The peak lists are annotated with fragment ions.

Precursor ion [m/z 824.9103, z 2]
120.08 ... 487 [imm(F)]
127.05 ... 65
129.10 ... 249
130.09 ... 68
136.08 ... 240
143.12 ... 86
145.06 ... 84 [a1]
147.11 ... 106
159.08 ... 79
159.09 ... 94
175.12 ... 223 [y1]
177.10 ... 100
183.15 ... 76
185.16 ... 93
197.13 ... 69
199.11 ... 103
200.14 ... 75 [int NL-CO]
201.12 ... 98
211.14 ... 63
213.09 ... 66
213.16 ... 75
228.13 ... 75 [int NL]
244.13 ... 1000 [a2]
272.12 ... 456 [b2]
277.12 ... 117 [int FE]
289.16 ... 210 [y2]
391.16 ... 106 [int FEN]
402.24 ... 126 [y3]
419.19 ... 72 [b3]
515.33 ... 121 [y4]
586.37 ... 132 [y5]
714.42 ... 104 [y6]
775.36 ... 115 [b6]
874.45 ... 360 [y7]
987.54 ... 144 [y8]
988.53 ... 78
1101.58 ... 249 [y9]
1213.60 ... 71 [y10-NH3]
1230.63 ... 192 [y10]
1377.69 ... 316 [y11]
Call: [+57.0215]-DVFENLC[+57.0215]QALINR, possible or D[+57.0215]VFENLC[+57.0215]QALINR, unlikely
The site of the modification is ambiguous.
Precursor neutral mass: 1647.806 Da

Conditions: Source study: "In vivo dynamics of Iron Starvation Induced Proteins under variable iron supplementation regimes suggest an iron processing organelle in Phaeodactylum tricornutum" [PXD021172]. In terms of species, the sample is from Phaeodactylum tricornutum. Recorded for this sample: material: cells. The peptides come from proteins digested with trypsin. The instrument used was Q Exactive Plus.